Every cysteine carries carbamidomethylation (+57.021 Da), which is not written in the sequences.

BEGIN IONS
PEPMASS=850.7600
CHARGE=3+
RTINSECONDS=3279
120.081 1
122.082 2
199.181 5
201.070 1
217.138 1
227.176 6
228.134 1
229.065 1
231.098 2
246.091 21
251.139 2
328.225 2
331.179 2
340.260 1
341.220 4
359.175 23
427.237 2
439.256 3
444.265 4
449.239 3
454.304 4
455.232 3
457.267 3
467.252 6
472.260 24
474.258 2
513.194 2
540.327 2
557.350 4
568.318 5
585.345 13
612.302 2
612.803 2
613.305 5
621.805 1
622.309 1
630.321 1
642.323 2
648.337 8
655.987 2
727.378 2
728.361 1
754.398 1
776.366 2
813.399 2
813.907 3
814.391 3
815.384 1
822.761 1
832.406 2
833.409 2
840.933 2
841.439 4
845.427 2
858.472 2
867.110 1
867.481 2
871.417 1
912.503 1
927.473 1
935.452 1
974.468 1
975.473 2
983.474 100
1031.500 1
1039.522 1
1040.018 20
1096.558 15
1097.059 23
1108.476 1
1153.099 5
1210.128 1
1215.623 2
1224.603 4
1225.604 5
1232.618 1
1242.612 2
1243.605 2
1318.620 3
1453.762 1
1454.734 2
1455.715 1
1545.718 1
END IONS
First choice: MNILIPQDGDYREFPIPEQFK
Probability: 0.90
Formula: C117H176N28O34S
Mass error: -1.7 ppm
Explained intensity: 76%
Measured neutral mass: 2549.258 Da
Stretches of unproven order: P6-D8, G9-D10, Y11-F14, P15-I16, P17-K21
Peak assignments: {"120.081": "immonium F", "199.181": "internal IL-CO", "227.176": "internal IL", "228.134": "internal NI", "229.065": "b2-NH3", "246.091": "b2", "331.179": "a3", "340.260": "internal ILI", "341.220": "internal NIL", "359.175": "b3", "444.265": "a4", "454.304": "internal NILI", "455.232": "b4-NH3", "472.260": "b4", "513.194": "internal PQDGD", "557.350": "a5", "568.318": "b5-NH3", "585.345": "b5", "630.321": "y5-H2O", "648.337": "y5", "727.378": "y11++", "813.399": "y13++", "813.907": "y13++ isotope", "858.472": "y7", "974.468": "y16-H2O++", "983.474": "y16++", "1031.500": "y17-NH3++", "1040.018": "y17++", "1096.558": "y18++", "1097.059": "y18++ isotope", "1153.099": "y19++", "1210.128": "y20++", "1453.762": "y11"}

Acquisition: Origin (species): Homo sapiens. Fragmentation type: HCD.